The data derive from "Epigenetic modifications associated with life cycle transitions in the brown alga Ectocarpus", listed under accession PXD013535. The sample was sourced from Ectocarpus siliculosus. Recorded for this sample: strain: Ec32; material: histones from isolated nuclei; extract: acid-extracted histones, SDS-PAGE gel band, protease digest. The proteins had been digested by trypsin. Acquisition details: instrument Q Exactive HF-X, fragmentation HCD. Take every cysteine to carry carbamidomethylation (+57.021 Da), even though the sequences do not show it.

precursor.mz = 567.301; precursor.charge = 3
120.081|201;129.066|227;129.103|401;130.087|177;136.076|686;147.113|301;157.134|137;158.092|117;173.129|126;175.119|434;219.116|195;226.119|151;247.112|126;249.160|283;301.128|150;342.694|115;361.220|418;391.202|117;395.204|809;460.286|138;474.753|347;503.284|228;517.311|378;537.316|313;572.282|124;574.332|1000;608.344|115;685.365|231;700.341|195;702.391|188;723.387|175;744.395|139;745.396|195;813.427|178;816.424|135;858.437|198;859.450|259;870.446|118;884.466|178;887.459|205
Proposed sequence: GASIYHAIANQGGVSVR, probability 99%
Modified residues: none
Calculated mass: 1698.8802 Da
Cleavages seen: 10 of 16
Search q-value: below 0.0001
Source protein: ABC transporter domain-containing protein (Esi_0366_0019, D7FZE8)
Organism: Ectocarpus siliculosus
What each peak is: 129.066: b2 | 136.076: Y immonium | 158.092: y1-NH3 | 175.119: y1 | 301.128: int(YH) | 342.694: y7-H2O^2 | 361.220: y3 | 460.286: y4 | 517.311: y5 | 574.332: y6 | 685.365: y7-NH3 | 700.341: b7 | 702.391: y7 | 813.427: b8 | 870.446: y9-NH3 | 884.466: b9